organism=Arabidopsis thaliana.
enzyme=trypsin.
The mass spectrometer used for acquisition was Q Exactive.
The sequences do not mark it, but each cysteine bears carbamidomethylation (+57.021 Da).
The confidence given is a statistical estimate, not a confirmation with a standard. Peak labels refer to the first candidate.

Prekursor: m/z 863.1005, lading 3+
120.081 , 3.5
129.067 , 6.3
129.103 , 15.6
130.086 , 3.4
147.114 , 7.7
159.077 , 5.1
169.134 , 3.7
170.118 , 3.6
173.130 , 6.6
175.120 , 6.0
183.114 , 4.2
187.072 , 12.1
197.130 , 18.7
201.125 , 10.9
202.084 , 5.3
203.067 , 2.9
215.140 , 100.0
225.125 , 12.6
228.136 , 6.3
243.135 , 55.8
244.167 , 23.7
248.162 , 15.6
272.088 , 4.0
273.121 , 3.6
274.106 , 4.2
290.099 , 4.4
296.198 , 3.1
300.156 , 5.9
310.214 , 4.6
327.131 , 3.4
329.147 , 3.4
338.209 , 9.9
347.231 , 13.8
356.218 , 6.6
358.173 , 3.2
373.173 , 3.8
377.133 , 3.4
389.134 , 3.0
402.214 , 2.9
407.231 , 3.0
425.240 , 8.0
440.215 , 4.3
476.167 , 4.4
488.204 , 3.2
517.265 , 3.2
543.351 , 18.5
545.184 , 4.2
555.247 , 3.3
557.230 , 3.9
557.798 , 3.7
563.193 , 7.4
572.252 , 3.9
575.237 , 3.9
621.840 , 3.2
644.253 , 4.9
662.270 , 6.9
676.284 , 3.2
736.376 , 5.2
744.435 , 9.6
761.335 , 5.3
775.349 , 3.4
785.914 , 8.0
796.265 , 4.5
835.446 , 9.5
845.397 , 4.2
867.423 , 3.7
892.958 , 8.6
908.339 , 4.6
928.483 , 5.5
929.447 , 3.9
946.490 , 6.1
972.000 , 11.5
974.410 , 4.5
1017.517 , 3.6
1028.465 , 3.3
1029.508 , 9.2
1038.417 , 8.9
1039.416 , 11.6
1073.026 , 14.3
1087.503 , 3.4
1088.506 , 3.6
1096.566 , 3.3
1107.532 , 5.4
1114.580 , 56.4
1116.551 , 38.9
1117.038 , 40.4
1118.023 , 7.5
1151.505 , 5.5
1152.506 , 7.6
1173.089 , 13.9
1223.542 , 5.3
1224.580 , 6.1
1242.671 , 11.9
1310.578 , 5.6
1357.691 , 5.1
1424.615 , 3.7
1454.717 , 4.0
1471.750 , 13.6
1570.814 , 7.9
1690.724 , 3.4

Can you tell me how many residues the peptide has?
It has 25 residues.

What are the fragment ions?
y1-18 at 129.10 | y1-17 at 130.09 | y1 at 147.11 | int. SA at 159.08 | int. PV-28 at 169.13 | int. IS-28 at 173.13 | int. IS-18 at 183.11 | int. AD at 187.07 | int. PV at 197.13 | int. IS at 201.13 | int. SN at 202.08 | int. SD at 203.07 | a2 at 215.14 | b2-18 at 225.13 | b2 at 243.14 | y2 at 248.16 | int. SSD-18 at 272.09 | int. DSA at 274.11 | int. SSD at 290.10 | int. PVV at 296.20 | int. VND at 329.15 | b3-18 at 338.21 | y3 at 347.23 | b3 at 356.22 | int. NDK at 358.17 | int. SADV at 373.17 | int. SSDS at 377.13 | int. DSAD at 389.13 | b4-18 at 425.24 | y5 at 543.35 | y11(2+) at 557.80 | y12(2+) at 621.84 | y14(2+) at 736.38 | y7 at 744.44 | y15(2+) at 785.91 | y16(2+) at 835.45 | y17(2+) at 892.96 | y18(2+) at 928.48 | y9 at 946.49 | y19(2+) at 972.00 | y10 at 1017.52 | y20(2+) at 1029.51 | y21(2+) at 1073.03 | y11-18 at 1096.57 | y22-18(2+) at 1107.53 | y11 at 1114.58 | b11 at 1116.55 | y23(2+) at 1173.09 | y12 at 1242.67 | y13 at 1357.69 | y14-17 at 1454.72 | y14 at 1471.75 | y15 at 1570.81

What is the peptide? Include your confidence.
EIISSDSADVVNDKPASDSNPVVTK
Confidence: confident, 99%
Other candidates: none close

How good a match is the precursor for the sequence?
The theoretical m/z is 863.0960, which gives an error of +5.3 ppm.